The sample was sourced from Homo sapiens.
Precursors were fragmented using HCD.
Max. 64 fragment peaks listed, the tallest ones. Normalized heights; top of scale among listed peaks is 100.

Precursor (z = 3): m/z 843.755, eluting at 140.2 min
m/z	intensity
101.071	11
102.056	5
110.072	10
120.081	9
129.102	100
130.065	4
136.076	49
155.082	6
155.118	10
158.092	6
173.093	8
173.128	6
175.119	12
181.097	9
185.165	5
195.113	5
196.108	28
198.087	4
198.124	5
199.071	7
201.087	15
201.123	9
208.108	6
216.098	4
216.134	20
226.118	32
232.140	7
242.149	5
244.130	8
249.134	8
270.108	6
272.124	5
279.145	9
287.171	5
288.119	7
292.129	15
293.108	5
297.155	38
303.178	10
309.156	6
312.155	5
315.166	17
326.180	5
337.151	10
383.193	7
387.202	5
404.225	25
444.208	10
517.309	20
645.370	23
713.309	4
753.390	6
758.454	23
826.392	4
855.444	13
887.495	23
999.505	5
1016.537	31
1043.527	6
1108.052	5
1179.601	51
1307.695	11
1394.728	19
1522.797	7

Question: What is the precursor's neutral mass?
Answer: 2528.243 Da, which is the difference m/z − 1.00728 multiplied by 3.

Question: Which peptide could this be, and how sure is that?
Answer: RAEAESWYQTKYEELQITAGR
Posterior probability: 99%

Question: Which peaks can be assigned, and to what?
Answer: Q immonium 101.071, E immonium 102.056, Y immonium 136.076, y1-NH3 158.092, y1 175.119, y2 232.140, internal AES-H2O 270.108, internal AEA 272.124, internal AES 288.119, y3 303.178, y4-NH3 387.202, y4 404.225, y5 517.309, y6 645.370, y7 758.454, y8 887.495, y9-NH3 999.505, y9 1016.537, y10 1179.601, y11 1307.695

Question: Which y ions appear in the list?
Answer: y1, y2, y3, y4, y5, y6, y7, y8, y9, y10 and y11.

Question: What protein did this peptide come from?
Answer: Keratin, type II cytoskeletal 6B (KRT6B, P04259), residues 349 to 369.

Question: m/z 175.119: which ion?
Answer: m/z 175.119 is y1: the last residue (R), charge 1+.